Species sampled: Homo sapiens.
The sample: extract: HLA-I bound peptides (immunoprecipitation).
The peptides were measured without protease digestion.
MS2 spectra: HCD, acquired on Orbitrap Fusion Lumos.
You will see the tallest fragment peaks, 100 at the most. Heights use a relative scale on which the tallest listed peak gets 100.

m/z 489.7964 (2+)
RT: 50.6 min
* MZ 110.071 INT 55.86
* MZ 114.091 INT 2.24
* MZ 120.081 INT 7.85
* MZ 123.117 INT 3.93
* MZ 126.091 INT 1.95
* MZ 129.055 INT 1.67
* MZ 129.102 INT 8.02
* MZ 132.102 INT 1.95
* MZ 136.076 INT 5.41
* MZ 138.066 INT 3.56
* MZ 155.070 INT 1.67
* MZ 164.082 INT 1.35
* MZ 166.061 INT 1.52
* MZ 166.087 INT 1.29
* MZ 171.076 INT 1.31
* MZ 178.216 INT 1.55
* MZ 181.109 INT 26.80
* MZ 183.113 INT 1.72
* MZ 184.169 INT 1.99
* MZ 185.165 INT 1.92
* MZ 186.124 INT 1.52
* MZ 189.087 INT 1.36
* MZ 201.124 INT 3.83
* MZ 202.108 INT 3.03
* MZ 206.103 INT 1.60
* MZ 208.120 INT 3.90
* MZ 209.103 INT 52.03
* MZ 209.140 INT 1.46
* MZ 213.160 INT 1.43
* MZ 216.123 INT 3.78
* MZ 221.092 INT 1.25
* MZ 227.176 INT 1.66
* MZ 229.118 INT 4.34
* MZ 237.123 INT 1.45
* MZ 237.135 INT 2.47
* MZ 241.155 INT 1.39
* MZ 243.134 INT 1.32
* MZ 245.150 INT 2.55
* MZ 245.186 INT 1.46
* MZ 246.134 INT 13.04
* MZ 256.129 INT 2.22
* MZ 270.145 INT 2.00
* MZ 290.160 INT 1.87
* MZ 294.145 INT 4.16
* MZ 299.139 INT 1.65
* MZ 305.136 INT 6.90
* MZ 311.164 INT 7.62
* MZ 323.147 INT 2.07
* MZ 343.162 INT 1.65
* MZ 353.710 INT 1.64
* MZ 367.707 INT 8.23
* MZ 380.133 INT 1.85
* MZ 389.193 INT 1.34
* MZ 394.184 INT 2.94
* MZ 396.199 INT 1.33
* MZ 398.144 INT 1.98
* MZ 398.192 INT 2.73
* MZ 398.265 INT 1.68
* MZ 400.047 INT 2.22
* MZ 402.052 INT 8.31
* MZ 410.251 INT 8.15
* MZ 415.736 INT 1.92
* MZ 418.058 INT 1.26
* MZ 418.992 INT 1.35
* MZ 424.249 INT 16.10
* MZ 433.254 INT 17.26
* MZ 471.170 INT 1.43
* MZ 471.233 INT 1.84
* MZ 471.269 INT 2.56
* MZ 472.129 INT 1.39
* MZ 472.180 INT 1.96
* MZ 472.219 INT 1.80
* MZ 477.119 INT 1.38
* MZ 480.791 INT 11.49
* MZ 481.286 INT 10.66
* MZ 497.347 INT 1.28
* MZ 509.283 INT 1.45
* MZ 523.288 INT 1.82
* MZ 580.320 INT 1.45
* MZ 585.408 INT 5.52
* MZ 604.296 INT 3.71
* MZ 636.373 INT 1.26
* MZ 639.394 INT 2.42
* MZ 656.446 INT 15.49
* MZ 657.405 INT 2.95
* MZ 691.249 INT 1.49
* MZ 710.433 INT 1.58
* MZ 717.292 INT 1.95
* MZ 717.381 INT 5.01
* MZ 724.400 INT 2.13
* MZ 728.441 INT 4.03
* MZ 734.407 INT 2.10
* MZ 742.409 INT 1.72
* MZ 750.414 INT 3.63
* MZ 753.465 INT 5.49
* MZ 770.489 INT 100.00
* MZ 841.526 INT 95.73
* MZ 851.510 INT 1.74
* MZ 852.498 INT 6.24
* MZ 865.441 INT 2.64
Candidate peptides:
- HANAARLLI, 99%
Modified residues: none
Calculated monoisotopic mass: 977.5770 Da
Explained intensity: 68%
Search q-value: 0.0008
Protein match: Sialoadhesin (SIGLEC1, Q9BZZ2)
Protein positions: 507-515
Species: Homo sapiens
Stretches of unproven order: A5-R6
Assignments: y7 at 770.489; y8 at 841.526; imm(H) at 110.071; b2 at 209.103; a2 at 181.109; b8++ at 424.249; y6 at 656.446; precursor-H2O++ at 480.791; precursor-NH3++ at 481.286; b7++ at 367.707; b6++ at 311.164; b3-H2O at 305.136; y5 at 585.408; y7-NH3 at 753.465; b7-NH3 at 717.381; b6-NH3 at 604.296; b4 at 394.184; y1-H2O at 114.091; b7 at 734.407; b3 at 323.147; y1 at 132.102; b8-NH3++ at 415.736; y2-H2O at 227.176; y2 at 245.186; y4-NH3 at 497.347